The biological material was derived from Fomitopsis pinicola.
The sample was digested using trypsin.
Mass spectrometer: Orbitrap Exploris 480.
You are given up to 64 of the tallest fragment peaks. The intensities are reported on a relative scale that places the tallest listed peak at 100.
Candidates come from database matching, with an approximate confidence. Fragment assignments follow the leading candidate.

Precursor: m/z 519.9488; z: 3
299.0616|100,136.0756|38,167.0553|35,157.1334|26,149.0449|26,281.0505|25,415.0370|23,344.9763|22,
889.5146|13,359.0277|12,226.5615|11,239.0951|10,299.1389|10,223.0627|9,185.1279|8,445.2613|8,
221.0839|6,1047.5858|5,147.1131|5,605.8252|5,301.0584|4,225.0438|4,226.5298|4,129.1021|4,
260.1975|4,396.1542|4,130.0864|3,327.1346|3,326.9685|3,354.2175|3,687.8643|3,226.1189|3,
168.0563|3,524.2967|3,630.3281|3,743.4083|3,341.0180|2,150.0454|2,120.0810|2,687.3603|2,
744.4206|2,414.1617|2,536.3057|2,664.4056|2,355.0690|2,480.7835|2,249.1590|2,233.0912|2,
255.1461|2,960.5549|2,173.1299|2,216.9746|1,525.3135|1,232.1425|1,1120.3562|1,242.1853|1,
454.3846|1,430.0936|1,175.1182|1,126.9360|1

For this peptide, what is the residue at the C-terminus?
K = lysine.

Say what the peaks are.
147.1131 = y1 +K, 260.1975 = y2 +I, 536.3057 = y4 +FE, 664.4056 = y5 +K, 889.5146 = y7 +PQ, 445.2613 = y7++, 960.5549 = y8 +A, 480.7835 = y8++, 1047.5858 = y9 +S, 524.2967 = y9++, 605.8252 = y10++ +Y, 687.3603 = y11++ +Y, 185.1279 = b2 +AL, 129.1021 = y1-H2O, 130.0864 = y1-NH3, 242.1853 = y2-H2O, 157.1334 = a2, 354.2175 = internal PQK, 630.3281 = internal PQKFE, 743.4083 = internal PQKFEI, 120.0810 = imm F, 136.0756 = imm Y, 687.8643 = y11++ isotope

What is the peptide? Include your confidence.
ALYYSAPQKFEIK (high)

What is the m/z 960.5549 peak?
You are looking at y8 at m/z 960.5549, which corresponds to the last 8 residues (APQKFEIK), charge 1+.

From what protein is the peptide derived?
GroES-like protein (DAEQUDRAFT_708528, A0A165R9F4, Daedalea quercina), residues 8 to 20.